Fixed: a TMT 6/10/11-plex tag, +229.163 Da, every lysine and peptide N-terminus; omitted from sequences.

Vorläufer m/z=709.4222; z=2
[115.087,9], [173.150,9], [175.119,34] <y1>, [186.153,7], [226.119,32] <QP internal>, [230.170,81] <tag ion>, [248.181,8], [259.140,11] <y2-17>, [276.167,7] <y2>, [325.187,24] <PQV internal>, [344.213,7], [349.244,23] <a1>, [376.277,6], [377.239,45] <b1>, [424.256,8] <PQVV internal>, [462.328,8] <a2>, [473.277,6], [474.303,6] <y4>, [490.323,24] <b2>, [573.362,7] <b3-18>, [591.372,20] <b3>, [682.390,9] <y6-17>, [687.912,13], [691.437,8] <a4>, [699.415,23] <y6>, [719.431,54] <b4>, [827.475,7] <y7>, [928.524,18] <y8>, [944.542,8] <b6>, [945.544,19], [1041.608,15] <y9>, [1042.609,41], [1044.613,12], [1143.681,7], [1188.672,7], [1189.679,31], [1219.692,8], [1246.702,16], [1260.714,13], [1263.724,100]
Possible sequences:
1) FLTQPQVVTR [0.99]
Formula: C62[13C]4H109N16[15N]O17
Calculated mass: 1416.8292 Da
Error: +0.5 ppm
Intensity explained: 60%
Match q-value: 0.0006
Residues whose order the peaks leave open: P5-Q6

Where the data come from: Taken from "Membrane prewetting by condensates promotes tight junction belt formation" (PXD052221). The sample was prepared from Canis lupus familiaris. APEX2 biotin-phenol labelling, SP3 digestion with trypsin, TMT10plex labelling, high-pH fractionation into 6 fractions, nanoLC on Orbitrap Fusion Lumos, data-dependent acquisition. Conditions of this sample: strain: MDCK-II. Enzyme: trypsin. Measurements were performed with Orbitrap Fusion Lumos as the instrument.